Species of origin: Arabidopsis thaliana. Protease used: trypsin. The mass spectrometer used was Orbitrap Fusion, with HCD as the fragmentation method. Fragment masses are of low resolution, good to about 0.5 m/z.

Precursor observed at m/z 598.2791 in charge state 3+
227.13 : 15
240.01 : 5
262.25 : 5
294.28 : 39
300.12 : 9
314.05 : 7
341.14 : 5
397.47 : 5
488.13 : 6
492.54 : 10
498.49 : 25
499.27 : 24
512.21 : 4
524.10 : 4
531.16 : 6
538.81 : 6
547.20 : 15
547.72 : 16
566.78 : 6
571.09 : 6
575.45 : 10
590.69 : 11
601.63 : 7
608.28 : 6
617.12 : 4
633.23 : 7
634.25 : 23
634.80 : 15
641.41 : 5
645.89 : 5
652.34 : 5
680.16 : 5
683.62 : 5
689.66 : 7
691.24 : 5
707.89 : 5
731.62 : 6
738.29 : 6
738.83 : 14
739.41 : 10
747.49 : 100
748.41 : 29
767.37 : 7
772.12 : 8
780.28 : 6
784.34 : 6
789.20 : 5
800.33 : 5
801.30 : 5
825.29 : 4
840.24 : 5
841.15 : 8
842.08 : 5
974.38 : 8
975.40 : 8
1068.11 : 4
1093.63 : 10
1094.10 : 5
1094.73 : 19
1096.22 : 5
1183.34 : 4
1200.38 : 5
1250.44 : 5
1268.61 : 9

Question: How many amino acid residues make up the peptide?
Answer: Number of residues: 16.

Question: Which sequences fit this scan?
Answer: LGEPESSPSEKENDFK, 99%

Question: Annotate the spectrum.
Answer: 262.25 is y4(2+), 294.28 is y2, 300.12 is b3, 397.47 is b4, 547.72 is y9(2+), 590.69 is y10(2+), 634.25 is y11(2+) or y5-H2O, 652.34 is y5, 738.83 is y13-H2O(2+) or y13-NH3(2+), 747.49 is y13(2+), 1093.63 is y9

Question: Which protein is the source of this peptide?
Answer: (thale cress) hypothetical protein (AT9943_LOCUS6838, A0A7G2E6M3), residues 746 to 761; the same sequence is also encoded elsewhere (other genes: 3).

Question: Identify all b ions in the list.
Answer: b3 and b4.

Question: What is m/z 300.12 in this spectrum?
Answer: The annotation at m/z 300.12 is b3, which stands for the first 3 residues (LGE), charge 1+.